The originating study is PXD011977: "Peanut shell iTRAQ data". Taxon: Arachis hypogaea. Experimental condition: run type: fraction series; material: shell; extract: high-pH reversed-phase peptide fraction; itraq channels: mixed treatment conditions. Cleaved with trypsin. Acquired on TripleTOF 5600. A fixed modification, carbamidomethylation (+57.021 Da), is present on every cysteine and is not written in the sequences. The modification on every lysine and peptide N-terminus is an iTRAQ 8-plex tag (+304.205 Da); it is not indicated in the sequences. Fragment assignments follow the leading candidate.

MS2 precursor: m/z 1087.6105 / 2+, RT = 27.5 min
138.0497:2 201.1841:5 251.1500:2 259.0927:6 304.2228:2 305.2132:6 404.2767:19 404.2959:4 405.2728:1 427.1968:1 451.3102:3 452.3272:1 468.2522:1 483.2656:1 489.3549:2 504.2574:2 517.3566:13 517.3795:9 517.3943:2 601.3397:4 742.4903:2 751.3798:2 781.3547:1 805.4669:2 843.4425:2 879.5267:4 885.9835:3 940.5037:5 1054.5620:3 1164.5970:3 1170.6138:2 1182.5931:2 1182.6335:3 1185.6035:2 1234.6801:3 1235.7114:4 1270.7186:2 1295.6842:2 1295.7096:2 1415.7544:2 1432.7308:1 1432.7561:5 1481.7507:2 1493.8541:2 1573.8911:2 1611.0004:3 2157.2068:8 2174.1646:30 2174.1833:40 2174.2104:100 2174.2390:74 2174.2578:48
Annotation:
ion	m/z
y(5)	601.3397
y(7) +IE	843.4425
y(8) +P	940.5037
y(9) +N	1054.5620
y(10) +Q	1182.6335
y(11) +L	1295.7096
y(12) +H	1432.7561
y(15)(2+) +LPQ	885.9835
b(1) +V	404.2767
b(2) +L	517.3566
b(4) +PQ	742.4903
b(5) +H	879.5267
b(8) +LQN	1234.6801
b(11) +PIE	1573.8911
y(10)-18	1164.5970
y(12)-17	1415.7544
a(2)	489.3549
prec	2174.2104
intact tag	305.2132
b(1)+i	405.2728
Candidates:
- VLPQHLQNPIEQLQGR (0.99)
Mods: only the fixed ones | Molecular formula: C89[13C]7H160N29[15N]O27 | Intensity explained: 40% | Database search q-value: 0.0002 | Stretches of unproven order: P3-Q4, I10-E11, Q12-R16